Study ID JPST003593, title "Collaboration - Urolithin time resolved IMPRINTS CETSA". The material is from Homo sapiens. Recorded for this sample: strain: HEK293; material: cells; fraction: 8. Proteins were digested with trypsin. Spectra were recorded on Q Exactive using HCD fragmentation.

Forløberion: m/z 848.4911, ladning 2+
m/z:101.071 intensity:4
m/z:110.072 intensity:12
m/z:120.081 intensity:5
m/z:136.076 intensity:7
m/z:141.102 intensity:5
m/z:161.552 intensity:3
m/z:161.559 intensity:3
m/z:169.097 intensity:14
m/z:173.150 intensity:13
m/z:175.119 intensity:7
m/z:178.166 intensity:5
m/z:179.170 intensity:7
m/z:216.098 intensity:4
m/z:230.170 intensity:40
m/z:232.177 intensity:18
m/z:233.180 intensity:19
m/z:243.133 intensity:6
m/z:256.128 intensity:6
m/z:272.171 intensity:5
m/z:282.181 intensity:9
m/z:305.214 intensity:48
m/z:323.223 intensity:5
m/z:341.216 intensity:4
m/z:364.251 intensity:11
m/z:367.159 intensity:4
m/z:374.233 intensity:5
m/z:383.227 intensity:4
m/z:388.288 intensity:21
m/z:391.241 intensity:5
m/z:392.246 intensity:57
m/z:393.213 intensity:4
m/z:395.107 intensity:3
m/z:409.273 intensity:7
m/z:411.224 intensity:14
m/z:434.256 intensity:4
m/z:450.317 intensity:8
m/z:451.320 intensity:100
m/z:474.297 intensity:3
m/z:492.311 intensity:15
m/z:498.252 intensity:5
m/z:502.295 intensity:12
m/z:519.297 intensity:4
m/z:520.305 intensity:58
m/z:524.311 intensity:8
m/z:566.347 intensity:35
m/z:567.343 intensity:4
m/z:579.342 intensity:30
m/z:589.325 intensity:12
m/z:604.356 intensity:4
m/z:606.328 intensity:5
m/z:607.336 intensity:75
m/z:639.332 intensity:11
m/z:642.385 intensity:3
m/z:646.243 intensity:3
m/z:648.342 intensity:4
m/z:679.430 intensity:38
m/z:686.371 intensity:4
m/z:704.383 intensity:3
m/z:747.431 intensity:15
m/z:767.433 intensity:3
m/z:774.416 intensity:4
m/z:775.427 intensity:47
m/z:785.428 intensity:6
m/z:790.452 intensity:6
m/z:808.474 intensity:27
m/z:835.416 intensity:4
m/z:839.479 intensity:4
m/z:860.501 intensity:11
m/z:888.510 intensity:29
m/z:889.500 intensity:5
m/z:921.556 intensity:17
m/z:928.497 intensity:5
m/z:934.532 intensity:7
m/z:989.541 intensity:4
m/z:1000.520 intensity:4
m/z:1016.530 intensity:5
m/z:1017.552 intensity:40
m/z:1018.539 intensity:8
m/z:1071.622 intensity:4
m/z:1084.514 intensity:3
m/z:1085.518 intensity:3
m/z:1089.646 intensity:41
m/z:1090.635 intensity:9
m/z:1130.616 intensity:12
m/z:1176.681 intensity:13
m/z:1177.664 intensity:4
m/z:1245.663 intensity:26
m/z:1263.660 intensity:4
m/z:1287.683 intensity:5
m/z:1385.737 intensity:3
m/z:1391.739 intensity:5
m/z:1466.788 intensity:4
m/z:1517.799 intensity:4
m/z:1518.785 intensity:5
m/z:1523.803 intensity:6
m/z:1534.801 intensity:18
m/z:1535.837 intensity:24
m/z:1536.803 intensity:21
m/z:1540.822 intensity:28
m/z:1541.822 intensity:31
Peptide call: [TMTpro]-SQSPALELDK[TMTpro]
Probability correct: 99%
Mods: a TMTpro tag on the N-terminus and a TMTpro tag on K10
Molecular formula: C62[13C]14H128N14[15N]4O24
Calculated mass: 1694.9700 Da
Precursor error: -1.4 ppm
Explained intensity: 62%
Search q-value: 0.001
Source protein: Nuclear receptor-binding protein (NRBP1, Q9UHY1)
Protein positions: 383-392
Species: Homo sapiens
Observed mass: 1694.968 Da
Termini: one end was not made by the enzyme
Order not fixed by the main ion series: none
Peak annotations:
y1 451.320
y2 566.347
y3 679.430
y4 808.474
y5 921.556
y7 1089.646
y8 1176.681
b1 392.246
b2 520.305
b3 607.336
b4 704.383
b5 775.427
b6 888.510
b7 1017.552
b9 1245.663
b2-H2O 502.295
b3-H2O 589.325
b7-NH3 1000.520
a1 364.251
a2 492.311
a3 579.342
a5 747.431
parent-H2O 2+ 839.479
PA-CO internal 141.102
PA internal 169.097
QS internal 216.098
LE internal 243.133
SPA internal 256.128
PAL internal 282.181
PALE internal 411.224
PALEL internal 524.311
PALELD internal 639.332
imm(Q) 101.071
cleaved tag 305.214